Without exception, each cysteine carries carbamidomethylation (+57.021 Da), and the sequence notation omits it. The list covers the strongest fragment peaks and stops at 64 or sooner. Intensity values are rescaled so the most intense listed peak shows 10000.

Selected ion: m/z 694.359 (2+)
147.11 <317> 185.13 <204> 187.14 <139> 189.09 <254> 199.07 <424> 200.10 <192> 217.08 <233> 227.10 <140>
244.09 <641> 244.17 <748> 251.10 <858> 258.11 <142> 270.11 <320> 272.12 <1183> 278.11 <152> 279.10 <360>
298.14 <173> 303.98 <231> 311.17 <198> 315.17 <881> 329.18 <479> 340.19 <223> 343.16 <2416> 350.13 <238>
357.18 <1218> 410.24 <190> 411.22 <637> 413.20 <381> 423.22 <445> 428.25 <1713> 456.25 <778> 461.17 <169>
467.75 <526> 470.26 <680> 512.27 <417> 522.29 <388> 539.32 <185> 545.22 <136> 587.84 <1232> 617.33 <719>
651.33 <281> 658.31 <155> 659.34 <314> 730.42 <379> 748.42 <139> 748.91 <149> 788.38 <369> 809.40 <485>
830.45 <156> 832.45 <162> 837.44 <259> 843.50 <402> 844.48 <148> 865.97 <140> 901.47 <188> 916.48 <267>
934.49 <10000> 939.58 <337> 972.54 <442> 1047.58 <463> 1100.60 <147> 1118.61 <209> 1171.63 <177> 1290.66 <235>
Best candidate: DTAQELLFPEPK
Confidence in the match: fairly confident
Calculated monoisotopic mass: 1386.7031 Da
Bonds covered: 9 of 11
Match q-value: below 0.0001
Protein match: E3 ubiquitin-protein ligase RNF213 (LOC509283, A0A3Q1LV49)
Position in protein: 289-300
Species: Bos taurus
Measured neutral mass: 1386.703 Da
Residues whose order the peaks leave open: D1-T2, P9-E10
Assigned peaks: y1 147.11, y2 244.17, y4 470.26, y5 617.33, y6 730.42, y7 843.50, y8 972.54, y9 1100.60, y10 1171.63, b2 217.08, b5 545.22, b6 658.31, b2-H2O 199.07, b3-H2O 270.11, a2 189.09

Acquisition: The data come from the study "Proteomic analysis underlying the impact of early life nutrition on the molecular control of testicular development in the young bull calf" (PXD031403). The sample was sourced from Bos taurus. enzyme=trypsin. Mass spectrometer: Q Exactive. Fragmentation method: HCD.